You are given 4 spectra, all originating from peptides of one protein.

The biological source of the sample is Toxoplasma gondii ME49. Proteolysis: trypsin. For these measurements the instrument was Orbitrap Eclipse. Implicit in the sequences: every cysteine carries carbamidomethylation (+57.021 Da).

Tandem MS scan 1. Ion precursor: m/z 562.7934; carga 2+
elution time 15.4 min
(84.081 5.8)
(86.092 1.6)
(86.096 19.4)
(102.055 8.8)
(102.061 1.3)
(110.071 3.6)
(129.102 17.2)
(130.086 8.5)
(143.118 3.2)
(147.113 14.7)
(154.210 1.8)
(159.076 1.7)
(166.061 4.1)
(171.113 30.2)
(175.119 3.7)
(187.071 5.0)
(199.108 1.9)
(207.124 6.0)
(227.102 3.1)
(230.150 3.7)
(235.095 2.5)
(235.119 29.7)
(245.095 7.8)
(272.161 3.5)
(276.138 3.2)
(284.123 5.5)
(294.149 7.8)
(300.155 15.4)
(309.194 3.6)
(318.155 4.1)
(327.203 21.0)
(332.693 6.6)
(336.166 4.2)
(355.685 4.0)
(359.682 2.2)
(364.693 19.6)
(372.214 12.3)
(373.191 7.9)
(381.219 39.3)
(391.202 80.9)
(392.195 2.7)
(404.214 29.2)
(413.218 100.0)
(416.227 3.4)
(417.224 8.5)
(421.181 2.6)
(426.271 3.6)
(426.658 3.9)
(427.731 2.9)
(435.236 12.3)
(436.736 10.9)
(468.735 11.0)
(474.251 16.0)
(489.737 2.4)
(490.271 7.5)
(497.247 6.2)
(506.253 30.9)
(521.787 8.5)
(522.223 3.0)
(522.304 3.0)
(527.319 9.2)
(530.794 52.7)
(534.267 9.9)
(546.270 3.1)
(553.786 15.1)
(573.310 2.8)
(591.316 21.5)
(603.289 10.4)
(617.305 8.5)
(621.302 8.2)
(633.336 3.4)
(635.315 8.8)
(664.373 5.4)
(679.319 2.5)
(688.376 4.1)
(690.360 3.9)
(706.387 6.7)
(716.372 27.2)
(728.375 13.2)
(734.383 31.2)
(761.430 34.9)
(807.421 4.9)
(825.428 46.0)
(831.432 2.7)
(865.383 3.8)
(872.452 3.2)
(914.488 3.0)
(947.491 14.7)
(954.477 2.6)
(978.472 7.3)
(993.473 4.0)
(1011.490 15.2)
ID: IGEPHTVPM[Oxidation]K
Confidence: 99%
Peak assignments: 413.218 (y7^2), 391.202 (y3), 530.794 (precursor-CH4SO^2), 825.428 (y7), 381.219 (y7-CH4SO^2), 761.430 (y7-CH4SO), 734.383 (b7), 506.253 (y9^2), 171.113 (b2), 235.119 (internal PH), 404.214 (y7-H2O^2), 716.372 (b7-H2O), 591.316 (y5), 327.203 (y3-CH4SO), 364.693 (y6^2), 86.096 (imm(L/I)), 129.102 (y1-H2O), 474.251 (y9-CH4SO^2), 300.155 (b3), 1011.490 (y9), 553.786 (precursor-H2O^2), 147.113 (y1), 947.491 (y9-CH4SO), 728.375 (y6), 435.236 (internal PHTV), 468.735 (y8-H2O^2), 534.267 (b5), 527.319 (y5-CH4SO), 635.315 (b6), 102.055 (imm(E)), 617.305 (b6-H2O), 130.086 (y1-NH3), 373.191 (y3-H2O), 294.149 (y2), 245.095 (internal PM[Oxidation]), 490.271 (y4), 978.472 (b9), 706.387 (a7), 332.693 (y6-CH4SO^2), 497.247 (y9-H2O^2), 207.124 (internal PH-CO), 84.081 (imm(K-NH3)), 284.123 (internal GEP), 187.071 (internal GE), 807.421 (y7-H2O), 336.166 (internal PHT), 318.155 (internal PHT-H2O), 355.685 (y6-H2O^2), 993.473 (y9-H2O), 230.150 (y2-CH4SO), 110.071 (imm(H)), 426.271 (y4-CH4SO), 272.161 (a3), 416.227 (b8^2), 143.118 (a2), 276.138 (y2-H2O), 227.102 (internal EP), 573.310 (y5-H2O), 831.432 (b8), 954.477 (y8), 421.181 (internal GEPH), 679.319 (internal PHTVPM[Oxidation]), 489.737 (b9^2), 199.108 (internal EP-CO), 159.076 (internal GE-CO)

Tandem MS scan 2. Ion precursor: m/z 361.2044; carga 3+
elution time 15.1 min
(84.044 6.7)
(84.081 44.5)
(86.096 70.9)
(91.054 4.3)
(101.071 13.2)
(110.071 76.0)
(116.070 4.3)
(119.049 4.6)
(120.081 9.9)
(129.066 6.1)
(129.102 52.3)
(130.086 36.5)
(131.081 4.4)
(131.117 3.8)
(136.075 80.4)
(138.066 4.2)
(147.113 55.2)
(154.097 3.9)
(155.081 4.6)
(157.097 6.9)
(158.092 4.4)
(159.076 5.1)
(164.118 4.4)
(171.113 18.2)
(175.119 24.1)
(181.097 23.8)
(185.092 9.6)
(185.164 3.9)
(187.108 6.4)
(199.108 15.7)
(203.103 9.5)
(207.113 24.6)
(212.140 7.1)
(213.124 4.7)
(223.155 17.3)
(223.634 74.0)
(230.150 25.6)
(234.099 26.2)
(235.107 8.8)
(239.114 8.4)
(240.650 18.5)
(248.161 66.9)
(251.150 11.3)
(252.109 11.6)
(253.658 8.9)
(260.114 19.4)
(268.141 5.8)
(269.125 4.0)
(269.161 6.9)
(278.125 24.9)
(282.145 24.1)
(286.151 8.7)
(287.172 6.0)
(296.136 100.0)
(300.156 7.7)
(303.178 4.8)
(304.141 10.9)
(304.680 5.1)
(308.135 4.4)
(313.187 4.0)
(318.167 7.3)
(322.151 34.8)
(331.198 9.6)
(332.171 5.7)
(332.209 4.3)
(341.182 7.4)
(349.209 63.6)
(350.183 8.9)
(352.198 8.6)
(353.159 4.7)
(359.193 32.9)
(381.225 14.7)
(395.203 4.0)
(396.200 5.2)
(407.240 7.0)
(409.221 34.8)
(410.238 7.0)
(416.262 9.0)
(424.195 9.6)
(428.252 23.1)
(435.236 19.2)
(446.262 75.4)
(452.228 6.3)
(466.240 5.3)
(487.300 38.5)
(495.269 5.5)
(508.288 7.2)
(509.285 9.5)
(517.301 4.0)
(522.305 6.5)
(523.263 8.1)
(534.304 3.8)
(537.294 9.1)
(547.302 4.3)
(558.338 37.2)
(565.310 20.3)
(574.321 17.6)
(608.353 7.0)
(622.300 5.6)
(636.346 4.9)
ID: GTHIVGAPTTK
Confidence: 99%
Peak assignments: 296.136 (b3), 110.071 (imm(H)), 446.262 (y4), 223.634 (y4^2), 86.096 (imm(L/I)), 248.161 (y2), 349.209 (y3), 147.113 (y1), 129.102 (y1-H2O), 84.081 (imm(K-NH3)), 130.086 (y1-NH3), 409.221 (b4), 230.150 (y2-H2O), 278.125 (b3-H2O), 282.145 (internal PTT-H2O), 181.097 (internal PT-H2O), 428.252 (y4-H2O), 565.310 (b6), 171.113 (internal PT-CO), 574.321 (y6), 223.155 (internal HI-CO), 199.108 (internal PT), 381.225 (a4), 101.071 (internal GA-CO), 251.150 (internal HI), 331.198 (y3-H2O), 185.092 (internal TT-H2O), 203.103 (internal TT), 352.198 (internal THI), 239.114 (internal TH), 300.156 (internal PTT), 508.288 (b5), 608.353 (a7), 407.240 (internal HIVG), 157.097 (internal VG), 129.066 (internal GA), 268.141 (a3), 159.076 (b2), 636.346 (b7), 131.081 (a2), 116.070 (y2-NH3^2), 547.302 (b6-H2O), 517.301 (y5)

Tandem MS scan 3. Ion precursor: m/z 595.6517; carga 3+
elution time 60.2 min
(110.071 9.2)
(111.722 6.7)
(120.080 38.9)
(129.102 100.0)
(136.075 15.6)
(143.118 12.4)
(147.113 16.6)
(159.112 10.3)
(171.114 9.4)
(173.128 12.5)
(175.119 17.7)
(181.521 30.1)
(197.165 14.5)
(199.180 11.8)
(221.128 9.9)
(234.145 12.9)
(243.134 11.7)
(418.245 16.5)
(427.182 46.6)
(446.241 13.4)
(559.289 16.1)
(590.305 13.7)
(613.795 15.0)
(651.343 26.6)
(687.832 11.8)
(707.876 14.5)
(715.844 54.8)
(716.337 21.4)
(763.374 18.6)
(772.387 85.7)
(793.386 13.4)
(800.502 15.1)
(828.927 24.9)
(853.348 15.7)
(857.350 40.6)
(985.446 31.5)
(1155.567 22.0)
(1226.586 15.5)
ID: KILGFAGIKDCFSNSK
Confidence: 99%
Peak assignments: 129.102 (y1-H2O), 772.387 (y14^2), 715.844 (y13^2), 857.350 (y7), 120.080 (imm(F)), 985.446 (y8), 828.927 (y15^2), 1155.567 (y10), 763.374 (y14-H2O^2), 147.113 (y1), 1226.586 (y11), 800.502 (b8), 613.795 (y11^2), 234.145 (y2), 143.118 (internal LG-CO), 171.114 (internal LG)

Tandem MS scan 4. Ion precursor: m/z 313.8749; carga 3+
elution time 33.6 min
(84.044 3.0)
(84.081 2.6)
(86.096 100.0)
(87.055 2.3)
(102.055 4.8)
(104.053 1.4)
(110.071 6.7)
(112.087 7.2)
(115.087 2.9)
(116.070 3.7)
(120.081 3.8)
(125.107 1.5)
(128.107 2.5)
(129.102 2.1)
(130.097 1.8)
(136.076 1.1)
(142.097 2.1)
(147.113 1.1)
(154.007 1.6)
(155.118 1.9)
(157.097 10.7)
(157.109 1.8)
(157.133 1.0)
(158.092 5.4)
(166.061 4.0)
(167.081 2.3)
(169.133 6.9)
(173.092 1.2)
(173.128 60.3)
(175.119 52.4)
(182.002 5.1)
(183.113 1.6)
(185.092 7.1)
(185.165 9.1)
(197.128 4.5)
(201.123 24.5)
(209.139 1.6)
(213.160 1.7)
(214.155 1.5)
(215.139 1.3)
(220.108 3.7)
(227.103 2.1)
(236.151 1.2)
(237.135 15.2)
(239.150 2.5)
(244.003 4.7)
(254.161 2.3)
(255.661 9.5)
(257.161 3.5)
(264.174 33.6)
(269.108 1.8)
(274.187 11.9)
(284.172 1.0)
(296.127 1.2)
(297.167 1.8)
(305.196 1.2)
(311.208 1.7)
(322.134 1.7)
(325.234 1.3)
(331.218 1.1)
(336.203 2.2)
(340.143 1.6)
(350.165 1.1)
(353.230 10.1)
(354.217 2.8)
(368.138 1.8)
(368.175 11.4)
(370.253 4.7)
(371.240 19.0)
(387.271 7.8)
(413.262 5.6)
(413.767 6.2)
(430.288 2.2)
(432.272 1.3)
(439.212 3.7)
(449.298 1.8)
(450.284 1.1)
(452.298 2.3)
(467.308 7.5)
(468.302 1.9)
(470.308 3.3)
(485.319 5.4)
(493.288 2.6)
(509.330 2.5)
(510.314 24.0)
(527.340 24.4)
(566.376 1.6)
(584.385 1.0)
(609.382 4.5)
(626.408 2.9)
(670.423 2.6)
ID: LSLVPVRR
Confidence: 99%
Peak assignments: 86.096 (imm(L/I)), 173.128 (a2), 175.119 (y1), 264.174 (y4^2), 201.123 (b2), 527.340 (y4), 510.314 (y4-NH3), 353.230 (internal PVR), 255.661 (y4-NH3^2), 185.165 (internal LV-CO), 112.087 (imm(R-NH3)), 169.133 (internal VP-CO), 413.767 (y7^2), 413.262 (y3-NH3), 158.092 (y1-NH3), 370.253 (y6^2), 609.382 (y5-NH3), 197.128 (internal VP), 470.308 (precursor^2), 626.408 (y5), 509.330 (y4-H2O), 452.298 (internal VPVR), 430.288 (y3), 157.109 (y1-H2O), 213.160 (internal LV), 183.113 (b2-H2O), 305.196 (y5-NH3^2), 331.218 (y2)

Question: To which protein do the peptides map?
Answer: Small ribosomal subunit protein uS5 (RPS2, A0A125YUG3).

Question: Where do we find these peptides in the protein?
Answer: LSLVPVRR (142-149), IGEPHTVPMK (156-165), GTHIVGAPTTK (183-193), KILGFAGIKDCFSNSK (194-209).

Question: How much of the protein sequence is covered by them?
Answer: The peptides include 45 of the 269 residues of the protein (17%).